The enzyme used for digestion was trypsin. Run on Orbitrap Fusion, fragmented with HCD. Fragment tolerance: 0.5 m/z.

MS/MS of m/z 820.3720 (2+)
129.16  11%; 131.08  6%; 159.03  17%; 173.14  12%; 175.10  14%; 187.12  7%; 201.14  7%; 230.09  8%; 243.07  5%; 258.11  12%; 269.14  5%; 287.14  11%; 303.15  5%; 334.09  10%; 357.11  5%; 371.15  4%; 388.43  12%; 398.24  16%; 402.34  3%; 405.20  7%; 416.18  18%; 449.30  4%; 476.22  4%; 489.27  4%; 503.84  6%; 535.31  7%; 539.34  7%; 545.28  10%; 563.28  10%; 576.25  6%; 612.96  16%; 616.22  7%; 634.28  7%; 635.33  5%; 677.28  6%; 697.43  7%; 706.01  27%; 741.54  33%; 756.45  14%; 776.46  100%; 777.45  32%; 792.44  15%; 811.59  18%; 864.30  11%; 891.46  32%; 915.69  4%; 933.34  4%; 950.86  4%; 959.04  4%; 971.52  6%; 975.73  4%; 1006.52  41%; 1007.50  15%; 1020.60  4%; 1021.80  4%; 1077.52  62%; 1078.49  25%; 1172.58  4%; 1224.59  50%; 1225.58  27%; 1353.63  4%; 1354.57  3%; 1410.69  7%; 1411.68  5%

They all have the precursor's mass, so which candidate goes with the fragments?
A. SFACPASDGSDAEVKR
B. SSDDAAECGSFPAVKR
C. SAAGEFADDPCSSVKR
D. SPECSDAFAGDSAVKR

C. Matches (b and y ions) = 5 for A, 6 for B, 25 for C and 8 for D.

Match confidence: 99%
What each peak is:
175.10  y1 +R
303.15  y2 +K
402.34  y3 +V
489.27  y4 +S
576.25  y5 +S
776.46  y7 +PC
891.46  y8 +D
1006.52  y9 +D
503.84  y9(2+)
1077.52  y10 +A
539.34  y10(2+)
1224.59  y11 +F
612.96  y11(2+)
1353.63  y12 +E
677.28  y12(2+)
1410.69  y13 +G
706.01  y13(2+)
741.54  y14(2+) +A
159.03  b2 +SA
230.09  b3 +A
287.14  b4 +G
416.18  b5 +E
563.28  b6 +F
634.28  b7 +A
864.30  b9 +DD
269.14  b4-H2O
398.24  b5-H2O
545.28  b6-H2O
616.22  b7-H2O
131.08  a2
535.31  a6
933.34  a10
811.59  precursor-H2O(2+)
777.45  y7+i
1007.50  y9+i
1078.49  y10+i
1225.58  y11+i
1354.57  y12+i
1411.68  y13+i